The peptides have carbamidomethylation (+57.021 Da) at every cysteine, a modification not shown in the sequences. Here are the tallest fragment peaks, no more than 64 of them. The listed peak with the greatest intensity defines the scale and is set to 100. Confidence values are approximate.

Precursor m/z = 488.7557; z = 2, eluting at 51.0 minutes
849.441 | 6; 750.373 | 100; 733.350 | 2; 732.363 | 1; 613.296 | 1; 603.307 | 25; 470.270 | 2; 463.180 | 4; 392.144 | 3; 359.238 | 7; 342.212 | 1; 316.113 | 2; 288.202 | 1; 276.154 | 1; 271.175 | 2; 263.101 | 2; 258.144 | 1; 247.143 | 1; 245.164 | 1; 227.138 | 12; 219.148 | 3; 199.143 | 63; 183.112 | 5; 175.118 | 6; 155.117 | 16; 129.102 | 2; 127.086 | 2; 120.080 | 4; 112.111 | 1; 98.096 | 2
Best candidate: [+26.0157]-TVFDEAIR
Reliability: 85%
Competing matches: none close
Mods: an acetaldehyde adduct on the N-terminus | Mass error: -5.8 ppm | Bonds covered: 6 of 7 | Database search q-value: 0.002 | Measured neutral mass: 975.497 Da | Order taken from the database: D4-E5
What each peak is: y1 (175.118) | y2 (288.202) | y3 (359.238) | y5 (603.307) | y6 (750.373) | y7 (849.441) | b2 (227.138) | y2-NH3 (271.175) | y3-NH3 (342.212) | y4-H2O (470.270) | y6-H2O (732.363) | y6-NH3 (733.350) | a2 (199.143) | internal VF-CO (219.148) | internal VF (247.143) | internal FD (263.101) | internal DEA (316.113) | internal FDE (392.144) | internal FDEA (463.180) | imm F (120.080)

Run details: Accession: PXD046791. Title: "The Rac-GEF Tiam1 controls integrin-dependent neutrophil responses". Material from Mus musculus was analysed. Sample conditions: material: neutrophils; treatment: fMLP; bait GST-Rac1-G15A; extract: GST-Rac1-G15A pull-down, high-pH reversed-phase fractions. Proteolytic enzyme: trypsin. MS2 spectra: HCD, acquired on Orbitrap Fusion Lumos.